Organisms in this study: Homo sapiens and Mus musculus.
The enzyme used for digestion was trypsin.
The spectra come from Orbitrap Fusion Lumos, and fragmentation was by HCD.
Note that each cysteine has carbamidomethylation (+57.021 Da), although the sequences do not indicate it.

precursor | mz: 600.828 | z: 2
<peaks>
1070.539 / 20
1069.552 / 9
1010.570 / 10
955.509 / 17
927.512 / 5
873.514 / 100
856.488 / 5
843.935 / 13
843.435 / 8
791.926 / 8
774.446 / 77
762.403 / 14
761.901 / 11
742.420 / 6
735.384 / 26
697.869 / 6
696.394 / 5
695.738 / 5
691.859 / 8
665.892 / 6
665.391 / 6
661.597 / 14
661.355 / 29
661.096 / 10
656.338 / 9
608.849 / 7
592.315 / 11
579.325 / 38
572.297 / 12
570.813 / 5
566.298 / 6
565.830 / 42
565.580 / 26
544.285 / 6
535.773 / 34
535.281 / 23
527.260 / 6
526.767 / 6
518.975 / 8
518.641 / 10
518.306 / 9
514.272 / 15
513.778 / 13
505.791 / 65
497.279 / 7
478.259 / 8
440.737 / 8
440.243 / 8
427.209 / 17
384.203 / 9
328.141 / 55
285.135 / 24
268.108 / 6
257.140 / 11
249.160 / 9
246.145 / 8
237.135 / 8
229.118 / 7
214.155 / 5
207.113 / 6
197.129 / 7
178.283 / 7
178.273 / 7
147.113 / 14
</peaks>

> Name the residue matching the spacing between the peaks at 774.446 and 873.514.
The peaks are 99.068 apart, matching valine (V) with residue mass 99.068.

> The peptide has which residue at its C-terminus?
L/I (leucine or isoleucine).

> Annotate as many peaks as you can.
246.145 y2, 774.446 y7, 873.514 y8, 1010.570 y9, 505.791 y9^2, 328.141 b2, 427.209 b3, 696.394 b5, 955.509 b8, 478.259 b8^2, 1069.552 b9, 535.281 b9^2, 229.118 y2-17, 856.488 y8-17, 497.279 y9-17^2, 526.767 b9-17^2, 927.512 a8, 592.315 parent-17^2, 237.135 internal-HV

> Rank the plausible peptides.
[+43.0058]-FHVLRTSANL
Confidence: 85%